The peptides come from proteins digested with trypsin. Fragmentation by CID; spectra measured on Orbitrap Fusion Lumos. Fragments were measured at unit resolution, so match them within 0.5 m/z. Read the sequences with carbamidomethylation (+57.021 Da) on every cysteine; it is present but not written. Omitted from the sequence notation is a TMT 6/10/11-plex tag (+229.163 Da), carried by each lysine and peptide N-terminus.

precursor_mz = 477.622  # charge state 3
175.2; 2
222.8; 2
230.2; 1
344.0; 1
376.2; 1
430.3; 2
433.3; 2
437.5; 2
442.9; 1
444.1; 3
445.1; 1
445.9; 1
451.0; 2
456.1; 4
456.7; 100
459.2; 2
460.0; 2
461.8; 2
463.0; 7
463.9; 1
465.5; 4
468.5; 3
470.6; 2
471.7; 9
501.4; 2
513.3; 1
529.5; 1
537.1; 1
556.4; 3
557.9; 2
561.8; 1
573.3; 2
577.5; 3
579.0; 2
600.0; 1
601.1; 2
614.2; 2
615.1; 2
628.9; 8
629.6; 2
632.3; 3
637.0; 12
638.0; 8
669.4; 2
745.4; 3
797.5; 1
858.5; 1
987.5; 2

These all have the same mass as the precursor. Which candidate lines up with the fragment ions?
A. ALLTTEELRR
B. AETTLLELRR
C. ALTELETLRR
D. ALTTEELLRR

B, AETTLLELRR. Looking at matched b and y ions, we get 7 for A, 13 for B, 6 for C and 9 for D.

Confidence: high
Ions assigned: p-H2O 3+ = 471.7, b9 2+ = 628.9, b5 = 745.4, b4 = 632.3, y4-NH3 = 556.4, y3 = 444.1, y8 2+ = 501.4, y5-NH3 = 669.4, y7 2+ = 451.0